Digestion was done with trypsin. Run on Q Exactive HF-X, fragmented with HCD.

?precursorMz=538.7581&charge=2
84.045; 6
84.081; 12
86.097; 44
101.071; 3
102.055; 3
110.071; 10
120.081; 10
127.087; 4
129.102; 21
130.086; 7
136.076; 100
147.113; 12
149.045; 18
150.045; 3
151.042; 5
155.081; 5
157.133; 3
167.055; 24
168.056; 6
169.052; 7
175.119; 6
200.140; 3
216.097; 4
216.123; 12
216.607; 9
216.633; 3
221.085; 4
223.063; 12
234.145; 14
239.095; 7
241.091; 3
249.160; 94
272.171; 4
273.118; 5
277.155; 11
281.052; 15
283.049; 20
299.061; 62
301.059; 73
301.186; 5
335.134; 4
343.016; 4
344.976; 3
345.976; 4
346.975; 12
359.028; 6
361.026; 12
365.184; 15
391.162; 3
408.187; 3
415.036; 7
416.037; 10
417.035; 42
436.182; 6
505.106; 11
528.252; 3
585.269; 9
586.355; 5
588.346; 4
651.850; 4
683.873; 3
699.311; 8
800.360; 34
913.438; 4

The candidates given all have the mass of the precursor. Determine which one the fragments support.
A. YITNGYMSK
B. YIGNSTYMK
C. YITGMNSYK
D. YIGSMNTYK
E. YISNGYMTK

A

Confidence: 0.99
Fragment ions:
- 84.081: immonium K-NH3
- 86.097: immonium L/I
- 129.102: y1-H2O
- 130.086: y1-NH3
- 136.076: immonium Y
- 147.113: y1
- 216.097: TN internal
- 234.145: y2
- 249.160: a2
- 273.118: TNG internal
- 277.155: b2
- 335.134: NGY internal
- 365.184: y3
- 436.182: TNGY internal
- 528.252: y4
- 585.269: y5
- 699.311: y6
- 800.360: y7
- 913.438: y8